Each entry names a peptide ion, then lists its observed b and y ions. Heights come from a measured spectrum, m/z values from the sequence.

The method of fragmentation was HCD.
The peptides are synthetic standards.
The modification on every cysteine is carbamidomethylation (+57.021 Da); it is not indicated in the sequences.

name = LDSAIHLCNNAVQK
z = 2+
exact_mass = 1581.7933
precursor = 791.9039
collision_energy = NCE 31
1436.695 : 9 = b13+
1354.690 : 3 = y12+
1308.636 : 55 = b12+
1209.568 : 59 = b11+
1196.620 : 14 = y10+
1138.531 : 22 = b10+
1083.536 : 100 = y9+
1024.488 : 15 = b9+
946.477 : 64 = y8+
910.445 : 20 = b8+
833.393 : 66 = y7+
750.414 : 36 = b7+
735.362 : 14 = y13++
677.848 : 52 = y12++
673.363 : 14 = y6+
637.330 : 56 = b6+
634.332 : 10 = y11++
605.288 : 30 = b11++
598.814 : 20 = y10++
569.769 : 25 = b10++
559.320 : 6 = y5+
542.272 : 82 = y9++
512.748 : 2 = b9++
500.271 : 12 = b5+
445.277 : 9 = y4+
387.187 : 45 = b4+
374.240 : 27 = y3+
316.150 : 27 = b3+
275.171 : 47 = y2+
229.118 : 23 = b2+
147.113 : 31 = y1+

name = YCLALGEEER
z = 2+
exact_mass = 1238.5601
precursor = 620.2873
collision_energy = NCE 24
1076.504 : 7 = y9+
916.473 : 100 = y8+
803.389 : 79 = y7+
732.352 : 57 = y6+
678.328 : 2 = b6+
621.307 : 13 = b5+
619.268 : 94 = y5+
562.247 : 7 = y4+
538.756 : 18 = y9++
508.222 : 30 = b4+
458.740 : 2 = y8++
437.185 : 38 = b3+
433.204 : 6 = y3+
324.101 : 94 = b2+
304.162 : 5 = y2+
175.119 : 4 = y1+

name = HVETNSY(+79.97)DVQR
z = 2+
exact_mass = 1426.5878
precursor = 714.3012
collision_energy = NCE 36
1290.536 : 34 = y10+
1191.468 : 57 = y9+
1125.425 : 3 = b9+
1062.425 : 40 = y8+
1026.356 : 9 = b8+
961.378 : 18 = y7+
847.335 : 18 = y6+
760.303 : 6 = y5+
668.300 : 1 = b6+
581.268 : 3 = b5+
517.273 : 7 = y4+
467.225 : 4 = b4+
402.246 : 47 = y3+
366.177 : 10 = b3+
303.178 : 13 = y2+
237.135 : 100 = b2+
175.119 : 27 = y1+

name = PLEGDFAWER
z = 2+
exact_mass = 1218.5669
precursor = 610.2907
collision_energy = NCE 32
1122.521 : 37 = y9+
1009.437 : 100 = y8+
880.395 : 48 = y7+
823.373 : 8 = y6+
708.346 : 40 = y5+
561.278 : 10 = y4+
512.235 : 4 = b5+
490.241 : 5 = y3+
340.187 : 6 = b3+
211.144 : 31 = b2+
175.119 : 27 = y1+